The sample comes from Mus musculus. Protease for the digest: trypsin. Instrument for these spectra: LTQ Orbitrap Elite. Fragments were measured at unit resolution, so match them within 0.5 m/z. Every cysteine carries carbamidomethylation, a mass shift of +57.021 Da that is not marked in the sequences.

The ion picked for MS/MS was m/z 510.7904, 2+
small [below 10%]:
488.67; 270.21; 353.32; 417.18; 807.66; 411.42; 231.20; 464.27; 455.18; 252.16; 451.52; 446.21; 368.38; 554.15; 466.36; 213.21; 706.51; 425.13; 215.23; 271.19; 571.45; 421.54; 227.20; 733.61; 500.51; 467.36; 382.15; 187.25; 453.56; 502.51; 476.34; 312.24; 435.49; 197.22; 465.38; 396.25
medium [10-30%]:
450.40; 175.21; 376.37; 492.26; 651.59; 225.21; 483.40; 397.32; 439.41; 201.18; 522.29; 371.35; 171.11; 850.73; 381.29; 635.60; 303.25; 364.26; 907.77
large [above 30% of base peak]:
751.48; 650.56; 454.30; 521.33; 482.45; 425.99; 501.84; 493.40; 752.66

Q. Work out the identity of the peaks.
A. b(2) (171.11) | y(1) (175.21) | b(3)-H2O (252.16) | b(3) (270.21) | y(2) (303.25) | b(4)-H2O (353.32) | b(4) (371.35) | y(6)++ (376.37) | y(7)++ (425.99) | y(3) (450.40) | y(3) 13C (451.52) | y(8)++ (454.30) | b(5)-H2O (482.45) | b(5)-H2O 13C (483.40) | b(5) (500.51) | precursor-H2O++ (501.84) | y(4) (521.33) | y(4) 13C (522.29) | b(6) (571.45) | y(5) (650.56) | y(5) 13C (651.59) | y(6)-H2O (733.61) | y(6) (751.48) | y(6) 13C (752.66) | y(7) (850.73) | y(8) (907.77)

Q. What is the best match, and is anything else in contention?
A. LGVTEAFKR
Match probability: 0.90

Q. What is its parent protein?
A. Aspartate aminotransferase, mitochondrial (Got2, P05202), residues 45 to 53.

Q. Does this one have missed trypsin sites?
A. The number of missed sites is 1: after K8.

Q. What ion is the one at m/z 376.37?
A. For m/z 376.37, the assignment is y(6)++: the last 6 residues (TEAFKR), charge 2+.

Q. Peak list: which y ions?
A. y1, y2, y3, y4, y5, y6, y7 and y8.